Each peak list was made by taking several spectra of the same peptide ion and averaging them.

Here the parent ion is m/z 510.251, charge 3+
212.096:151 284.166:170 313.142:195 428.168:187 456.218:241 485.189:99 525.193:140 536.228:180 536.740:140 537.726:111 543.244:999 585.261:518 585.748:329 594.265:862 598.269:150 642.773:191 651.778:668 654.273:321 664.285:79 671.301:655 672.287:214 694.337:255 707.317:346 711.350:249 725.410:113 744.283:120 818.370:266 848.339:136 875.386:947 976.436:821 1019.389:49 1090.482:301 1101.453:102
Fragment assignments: 284.17 = y2 +HK, 456.22 = y4 +GD, 543.24 = y5 +S, 671.30 = y6 +Q, 818.37 = y7 +F, 875.39 = y8 +G, 976.44 = y9 +T, 1090.48 = y10 +N, 594.27 = y11++ +P, 651.78 = y12++ +D, 711.35 = b7, 654.27 = y6-NH3, 536.74 = y10-H2O++, 585.26 = y11-H2O++, 585.75 = y11-NH3++, 642.77 = y12-H2O++, 694.34 = b7-NH3, 212.10 = int PN, 313.14 = int PNT, 428.17 = int DPNT
Leading candidate: LIDPNTGFQSGDHK, probability 99%
Formula: C66H101N19O23; Stretches of unproven order: G11-D12, H13-K14

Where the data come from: The sample analysed here came from Zea mays. How were the ions fragmented? By CID.